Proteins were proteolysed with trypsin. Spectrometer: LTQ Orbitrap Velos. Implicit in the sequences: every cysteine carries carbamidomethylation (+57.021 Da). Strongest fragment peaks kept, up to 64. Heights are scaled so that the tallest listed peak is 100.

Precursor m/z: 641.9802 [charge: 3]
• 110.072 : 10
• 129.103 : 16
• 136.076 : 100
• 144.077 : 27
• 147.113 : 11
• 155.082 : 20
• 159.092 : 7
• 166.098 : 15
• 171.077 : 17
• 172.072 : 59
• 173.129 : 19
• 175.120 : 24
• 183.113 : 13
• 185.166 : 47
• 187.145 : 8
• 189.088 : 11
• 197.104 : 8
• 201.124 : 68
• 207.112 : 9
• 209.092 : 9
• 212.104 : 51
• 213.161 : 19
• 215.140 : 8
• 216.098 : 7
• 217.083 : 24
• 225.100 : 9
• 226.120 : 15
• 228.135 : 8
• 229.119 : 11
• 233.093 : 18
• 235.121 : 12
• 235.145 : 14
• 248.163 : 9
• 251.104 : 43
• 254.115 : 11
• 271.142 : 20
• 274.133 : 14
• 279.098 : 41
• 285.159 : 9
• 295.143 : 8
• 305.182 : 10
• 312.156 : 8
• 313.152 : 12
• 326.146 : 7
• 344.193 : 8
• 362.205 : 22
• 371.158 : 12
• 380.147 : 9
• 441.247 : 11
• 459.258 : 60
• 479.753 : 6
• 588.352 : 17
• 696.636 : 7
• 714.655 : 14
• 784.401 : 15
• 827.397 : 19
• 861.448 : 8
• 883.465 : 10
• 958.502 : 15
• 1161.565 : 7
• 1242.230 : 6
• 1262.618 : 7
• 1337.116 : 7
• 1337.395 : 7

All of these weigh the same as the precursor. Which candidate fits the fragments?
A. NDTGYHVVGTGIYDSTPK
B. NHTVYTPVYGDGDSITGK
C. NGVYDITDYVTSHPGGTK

Answer C: NGVYDITDYVTSHPGGTK. The number of matched b and y ions is 1 for A, 2 for B and 12 for C.

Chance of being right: 99%
Annotated peaks: 136.076 (Imm-Y); 459.258 (y5+); 172.072 (b2+); 212.104 (int(PGG)); 144.077 (a2+); 362.205 (y4+); 271.142 (b3+); 827.397 (y15++); 129.103 (y1-H2O+); 784.401 (y8+); 313.152 (int(PGGT)); 147.113 (y1+); 441.247 (y5-H2O+); 254.115 (b3-NH3+); 305.182 (y3+); 110.072 (Imm-H); 883.465 (y9+); 380.147 (int(TDY)); 248.163 (y2+); 344.193 (y4-H2O+); 216.098 (int(GGT)); 1161.565 (y11+); 1262.618 (y12+); 326.146 (int(TSH))